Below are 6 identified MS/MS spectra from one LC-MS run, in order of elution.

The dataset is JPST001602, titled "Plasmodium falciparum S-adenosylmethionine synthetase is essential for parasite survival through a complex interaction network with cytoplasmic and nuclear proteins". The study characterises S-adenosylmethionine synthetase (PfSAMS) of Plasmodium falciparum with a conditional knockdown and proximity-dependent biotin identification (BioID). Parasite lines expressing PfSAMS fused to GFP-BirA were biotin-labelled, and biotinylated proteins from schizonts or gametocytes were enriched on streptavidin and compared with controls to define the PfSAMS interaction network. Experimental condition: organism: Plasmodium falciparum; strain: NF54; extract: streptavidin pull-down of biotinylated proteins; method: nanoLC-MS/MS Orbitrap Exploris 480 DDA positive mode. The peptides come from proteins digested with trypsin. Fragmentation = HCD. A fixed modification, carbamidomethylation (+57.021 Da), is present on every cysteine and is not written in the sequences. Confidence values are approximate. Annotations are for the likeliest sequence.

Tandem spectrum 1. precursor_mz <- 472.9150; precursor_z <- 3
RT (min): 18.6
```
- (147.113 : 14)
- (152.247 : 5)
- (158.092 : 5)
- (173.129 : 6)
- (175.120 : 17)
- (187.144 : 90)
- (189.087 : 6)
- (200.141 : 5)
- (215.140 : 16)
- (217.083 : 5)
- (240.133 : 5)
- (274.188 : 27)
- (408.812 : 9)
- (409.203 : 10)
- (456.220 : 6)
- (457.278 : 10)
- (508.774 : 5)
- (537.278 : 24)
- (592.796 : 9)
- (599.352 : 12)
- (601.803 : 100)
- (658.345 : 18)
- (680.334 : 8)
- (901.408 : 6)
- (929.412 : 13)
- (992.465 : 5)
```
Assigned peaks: y1+ 175.120, y2+ 274.188, y5+ 599.352, y8++ 508.774, y9++ 537.278, y10++ 601.803, y11++ 658.345, b2+ 215.140, y1-NH3+ 158.092, y10-H2O++ 592.796, a2+ 187.144
Peptide candidates:
1. TLEGCTRPVEVR 99%
Modified residues: only the fixed ones
Theoretical neutral mass: 1415.7191 Da
Share of listed intensity explained: 74%
Backbone bonds with an ion: 7 of 11

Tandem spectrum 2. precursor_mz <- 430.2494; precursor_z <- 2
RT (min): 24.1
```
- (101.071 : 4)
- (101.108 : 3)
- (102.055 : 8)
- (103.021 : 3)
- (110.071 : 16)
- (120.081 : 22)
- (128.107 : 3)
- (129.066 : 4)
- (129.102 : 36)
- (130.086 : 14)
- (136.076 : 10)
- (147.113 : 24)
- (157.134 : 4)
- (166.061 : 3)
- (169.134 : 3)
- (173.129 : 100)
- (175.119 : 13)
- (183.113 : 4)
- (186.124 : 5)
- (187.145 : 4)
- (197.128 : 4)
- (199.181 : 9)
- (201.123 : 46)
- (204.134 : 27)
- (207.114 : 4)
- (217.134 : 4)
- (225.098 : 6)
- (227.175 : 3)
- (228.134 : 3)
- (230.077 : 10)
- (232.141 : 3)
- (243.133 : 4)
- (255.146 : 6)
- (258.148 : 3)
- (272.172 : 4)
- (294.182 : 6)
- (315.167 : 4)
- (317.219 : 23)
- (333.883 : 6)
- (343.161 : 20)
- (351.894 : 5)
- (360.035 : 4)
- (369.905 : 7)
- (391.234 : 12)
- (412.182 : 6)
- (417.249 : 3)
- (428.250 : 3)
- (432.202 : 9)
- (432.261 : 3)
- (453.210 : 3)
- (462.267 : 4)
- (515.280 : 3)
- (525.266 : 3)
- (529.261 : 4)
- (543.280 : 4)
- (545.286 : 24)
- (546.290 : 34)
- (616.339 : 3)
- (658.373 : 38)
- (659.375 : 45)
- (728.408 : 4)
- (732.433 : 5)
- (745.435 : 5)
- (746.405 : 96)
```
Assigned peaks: y1+ 147.113, y2+ 204.134, y3+ 317.219, y5+ 546.290, y6+ 659.375, y7+ 746.405, b2+ 201.123, b4+ 428.250, b5+ 543.280, y1-H2O+ 129.102, y1-NH3+ 130.086, y2-H2O+ 186.124, y5-NH3+ 529.261, b2-H2O+ 183.113, b5-H2O+ 525.266, a2+ 173.129, a5+ 515.280, IN internal 228.134, ND internal 230.077, SIN internal 315.167, IND internal 343.161, K immonium 101.108
Peptide candidates:
1. ISINDIGK 99%
Modified residues: none
Theoretical neutral mass: 858.4811 Da
Share of listed intensity explained: 64%
Backbone bonds with an ion: 7 of 7

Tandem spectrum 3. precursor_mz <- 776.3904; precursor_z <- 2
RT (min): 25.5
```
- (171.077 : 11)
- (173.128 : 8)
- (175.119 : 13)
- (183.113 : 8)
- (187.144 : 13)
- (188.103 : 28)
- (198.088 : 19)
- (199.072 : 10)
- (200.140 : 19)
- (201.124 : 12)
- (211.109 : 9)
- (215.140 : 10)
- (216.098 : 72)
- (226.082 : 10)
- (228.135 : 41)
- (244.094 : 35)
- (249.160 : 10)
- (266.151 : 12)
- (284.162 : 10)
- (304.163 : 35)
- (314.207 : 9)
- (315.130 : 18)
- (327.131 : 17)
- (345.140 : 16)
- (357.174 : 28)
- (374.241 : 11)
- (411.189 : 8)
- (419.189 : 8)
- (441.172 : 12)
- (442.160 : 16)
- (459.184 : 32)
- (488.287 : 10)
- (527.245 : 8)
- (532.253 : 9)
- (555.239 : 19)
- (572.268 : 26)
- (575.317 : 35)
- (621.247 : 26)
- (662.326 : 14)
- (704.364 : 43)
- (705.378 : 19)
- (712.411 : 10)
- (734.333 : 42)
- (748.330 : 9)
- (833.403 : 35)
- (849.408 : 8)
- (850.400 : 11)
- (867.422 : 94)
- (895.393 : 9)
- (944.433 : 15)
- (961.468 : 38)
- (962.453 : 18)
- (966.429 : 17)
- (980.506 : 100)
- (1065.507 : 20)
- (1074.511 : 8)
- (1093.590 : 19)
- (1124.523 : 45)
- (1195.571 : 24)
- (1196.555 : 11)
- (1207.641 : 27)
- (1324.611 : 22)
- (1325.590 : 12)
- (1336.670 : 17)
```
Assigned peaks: y3+ 374.241, y4+ 488.287, y5+ 575.317, y6+ 704.364, y7+ 867.422, y8+ 980.506, y9+ 1093.590, y10+ 1207.641, y11+ 1336.670, b2+ 216.098, b3+ 345.140, b4+ 459.184, b5+ 572.268, y7-H2O+ 849.408, y7-NH3+ 850.400, b2-H2O+ 198.088, b2-NH3+ 199.072, b3-H2O+ 327.131, b4-H2O+ 441.172, b4-NH3+ 442.160, b5-NH3+ 555.239, a2+ 188.103, NI-CO internal 200.140, EN-H2O internal 226.082, NI internal 228.135, EN internal 244.094
Peptide candidates:
1. NTENILYESNNIK 99%
Modified residues: none
Theoretical neutral mass: 1550.7577 Da
Share of listed intensity explained: 54%
Backbone bonds with an ion: 9 of 12

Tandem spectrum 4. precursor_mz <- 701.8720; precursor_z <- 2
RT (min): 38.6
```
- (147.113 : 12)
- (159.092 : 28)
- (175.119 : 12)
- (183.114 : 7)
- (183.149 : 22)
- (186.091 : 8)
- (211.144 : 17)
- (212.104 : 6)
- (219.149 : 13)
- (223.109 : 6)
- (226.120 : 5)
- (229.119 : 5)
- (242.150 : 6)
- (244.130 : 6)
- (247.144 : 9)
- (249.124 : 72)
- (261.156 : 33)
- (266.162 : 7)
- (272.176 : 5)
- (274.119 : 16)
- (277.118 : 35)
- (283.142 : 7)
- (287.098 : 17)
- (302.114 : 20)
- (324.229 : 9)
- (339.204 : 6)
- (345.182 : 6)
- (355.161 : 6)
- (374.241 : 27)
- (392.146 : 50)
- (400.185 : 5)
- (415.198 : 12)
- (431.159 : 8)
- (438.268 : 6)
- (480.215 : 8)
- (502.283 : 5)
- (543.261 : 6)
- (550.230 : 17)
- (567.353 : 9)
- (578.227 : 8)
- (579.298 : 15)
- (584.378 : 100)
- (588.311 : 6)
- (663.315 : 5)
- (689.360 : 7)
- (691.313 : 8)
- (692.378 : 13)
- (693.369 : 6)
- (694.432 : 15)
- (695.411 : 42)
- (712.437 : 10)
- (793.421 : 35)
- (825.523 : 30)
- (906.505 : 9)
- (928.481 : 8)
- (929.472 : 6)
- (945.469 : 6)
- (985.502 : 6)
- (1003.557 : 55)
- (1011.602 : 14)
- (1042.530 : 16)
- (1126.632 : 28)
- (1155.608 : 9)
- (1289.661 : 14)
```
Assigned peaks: y1+ 147.113, y2+ 261.156, y3+ 374.241, y5+ 584.378, y6+ 712.437, y7+ 825.523, y8+ 1011.602, y9+ 1126.632, b2+ 277.118, b3+ 392.146, b4+ 578.227, b5+ 691.313, y2-NH3+ 244.130, y5-NH3+ 567.353, y6-NH3+ 695.411, a2+ 249.124, a4+ 550.230, a5+ 663.315, PI-CO internal 183.149, PI internal 211.144, QP internal 226.120, LQ internal 242.150, DW-CO internal 274.119, DW internal 302.114, PIL internal 324.229, LQP internal 339.204, DWL internal 415.198, EDW internal 431.159, DWLQ internal 543.261, W immonium 159.092
Peptide candidates:
1. FEDWLQPILNK 99%
Modified residues: none
Theoretical neutral mass: 1401.7293 Da
Share of listed intensity explained: 64%
Backbone bonds with an ion: 8 of 10

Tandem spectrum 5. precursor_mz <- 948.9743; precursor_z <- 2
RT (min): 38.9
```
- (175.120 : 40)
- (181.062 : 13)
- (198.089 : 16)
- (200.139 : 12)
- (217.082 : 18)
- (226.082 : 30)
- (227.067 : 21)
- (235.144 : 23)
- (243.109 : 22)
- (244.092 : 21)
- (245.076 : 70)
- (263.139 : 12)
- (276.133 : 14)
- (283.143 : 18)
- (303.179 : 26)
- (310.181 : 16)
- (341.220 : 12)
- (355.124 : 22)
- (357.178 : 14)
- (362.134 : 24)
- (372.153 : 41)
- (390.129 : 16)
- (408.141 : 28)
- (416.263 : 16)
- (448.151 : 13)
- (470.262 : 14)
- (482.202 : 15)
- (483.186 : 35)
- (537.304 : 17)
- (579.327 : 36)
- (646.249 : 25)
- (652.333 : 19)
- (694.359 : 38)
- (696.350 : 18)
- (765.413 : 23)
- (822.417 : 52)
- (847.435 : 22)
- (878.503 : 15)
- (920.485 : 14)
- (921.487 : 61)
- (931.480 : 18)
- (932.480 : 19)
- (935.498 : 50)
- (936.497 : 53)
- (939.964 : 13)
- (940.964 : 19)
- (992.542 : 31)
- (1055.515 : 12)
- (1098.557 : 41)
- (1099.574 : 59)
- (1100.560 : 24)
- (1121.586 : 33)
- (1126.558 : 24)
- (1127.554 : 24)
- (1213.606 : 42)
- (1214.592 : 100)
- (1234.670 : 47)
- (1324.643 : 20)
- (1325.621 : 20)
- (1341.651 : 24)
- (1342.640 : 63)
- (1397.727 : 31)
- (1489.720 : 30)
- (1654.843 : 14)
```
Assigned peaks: y2+ 310.181, y4+ 537.304, y5+ 652.333, y6+ 765.413, y7+ 878.503, y8+ 992.542, y9+ 1121.586, y10+ 1234.670, y11+ 1397.727, y13+ 1654.843, b2+ 243.109, b3+ 372.153, b2-NH3+ 226.082, b3-NH3+ 355.124, b4-H2O+ 482.202, b4-NH3+ 483.186, b5-NH3+ 646.249, b11-H2O+ 1342.640, precursor-H2O++ 939.964, NIL internal 341.220, LEN internal 357.178, LENI internal 470.262
Peptide candidates:
1. QNEQYLENILDQVYK 99%
Modified residues: none
Theoretical neutral mass: 1895.9265 Da
Share of listed intensity explained: 31%
Backbone bonds with an ion: 11 of 14
Probably co-isolated: EDYFQDYLQDYLQR, 2+, precursor 948.43. Ions: y1+ 175.120, b2+ 245.076, y2+ 303.179, b3+ 408.141, y3+ 416.263, y4+ 579.327, y6+ 822.417, y7+ 935.498, y8+ 1098.557, y10+ 1341.651

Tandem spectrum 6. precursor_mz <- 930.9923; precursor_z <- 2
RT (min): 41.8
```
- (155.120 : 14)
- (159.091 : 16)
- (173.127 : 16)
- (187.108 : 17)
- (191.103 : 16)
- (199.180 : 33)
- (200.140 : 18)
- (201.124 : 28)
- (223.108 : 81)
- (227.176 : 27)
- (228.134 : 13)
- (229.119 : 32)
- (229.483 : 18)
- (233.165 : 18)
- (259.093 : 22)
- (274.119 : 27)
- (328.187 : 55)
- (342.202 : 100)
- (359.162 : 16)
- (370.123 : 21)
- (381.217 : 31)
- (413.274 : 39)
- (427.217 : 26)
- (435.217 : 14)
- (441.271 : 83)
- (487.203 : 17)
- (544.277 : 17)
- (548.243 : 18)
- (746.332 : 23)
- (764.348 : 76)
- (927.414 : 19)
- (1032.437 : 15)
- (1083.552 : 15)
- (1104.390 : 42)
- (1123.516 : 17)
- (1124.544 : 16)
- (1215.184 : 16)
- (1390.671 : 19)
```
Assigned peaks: y2+ 191.103, y7+ 764.348, y8+ 927.414, b2+ 227.176, b3+ 342.202, b4+ 441.271, y5-H2O+ 548.243, a2+ 199.180, a4+ 413.274, IDV internal 328.187, PSPV internal 381.217, PTID internal 427.217, PSPVY internal 544.277
Peptide candidates:
1. IIDVLPSPVYPTIDM[Oxidation]TA 90%
Modified residues: oxidation on M15
Theoretical neutral mass: 1859.9591 Da
Share of listed intensity explained: 50%
Backbone bonds with an ion: 6 of 16